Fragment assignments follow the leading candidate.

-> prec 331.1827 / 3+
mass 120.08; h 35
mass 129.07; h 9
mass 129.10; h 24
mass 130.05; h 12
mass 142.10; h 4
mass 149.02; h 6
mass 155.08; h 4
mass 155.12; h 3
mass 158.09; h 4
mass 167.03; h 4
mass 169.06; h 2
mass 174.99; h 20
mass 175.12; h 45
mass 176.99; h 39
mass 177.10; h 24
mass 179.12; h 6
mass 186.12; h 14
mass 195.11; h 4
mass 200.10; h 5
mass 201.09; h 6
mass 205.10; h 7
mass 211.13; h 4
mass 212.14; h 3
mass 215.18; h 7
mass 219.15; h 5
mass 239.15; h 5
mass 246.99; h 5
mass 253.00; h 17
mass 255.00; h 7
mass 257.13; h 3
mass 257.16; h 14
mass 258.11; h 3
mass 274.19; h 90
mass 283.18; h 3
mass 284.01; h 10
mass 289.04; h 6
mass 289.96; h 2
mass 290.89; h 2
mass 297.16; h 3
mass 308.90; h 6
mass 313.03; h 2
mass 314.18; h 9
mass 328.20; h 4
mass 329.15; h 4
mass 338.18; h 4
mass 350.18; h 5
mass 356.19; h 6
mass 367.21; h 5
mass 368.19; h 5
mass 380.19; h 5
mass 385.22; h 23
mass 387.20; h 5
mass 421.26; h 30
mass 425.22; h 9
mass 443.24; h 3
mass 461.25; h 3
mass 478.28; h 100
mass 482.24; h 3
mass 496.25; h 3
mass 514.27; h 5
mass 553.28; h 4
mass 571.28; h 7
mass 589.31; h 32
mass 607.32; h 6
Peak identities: 120.08 [imm. F], 129.07 [AG internal], 158.09 [y1-NH3], 175.12 [y1], 177.10 [GF-CO internal], 186.12 [b2], 200.10 [AGA internal], 201.09 [AE internal], 205.10 [GF internal], 211.13 [y3 2+], 239.15 [b3-H2O], 257.16 [b3], 258.11 [GAE internal], 274.19 [y2], 297.16 [b4-NH3], 314.18 [b4], 328.20 [KAGA internal], 329.15 [AGAE internal], 367.21 [b5-H2O], 368.19 [y7 2+], 385.22 [b5], 421.26 [y3], 461.25 [y4-NH3], 478.28 [y4], 496.25 [b6-H2O], 514.27 [b6], 553.28 [b7-H2O], 571.28 [b7], 589.31 [y5-H2O], 607.32 [y5]
Peptide candidates:
#1 GKAGAEGFVR (high, 99%)
Mods: none | Formula: C43H70N14O13 | Calculated monoisotopic mass: 990.5247 Da | Mass error: +1.6 ppm | Share of listed intensity explained: 67% | Cleavages seen: 8 of 9 | Source protein: Protein HTATIP2 (HTATIP2, Q9BUP3) | Residues: 97-106 | Species: Homo sapiens | Neutral mass: 990.526 Da

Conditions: Origin (species): Homo sapiens. Digestion enzyme: trypsin. Fragmentation used: HCD.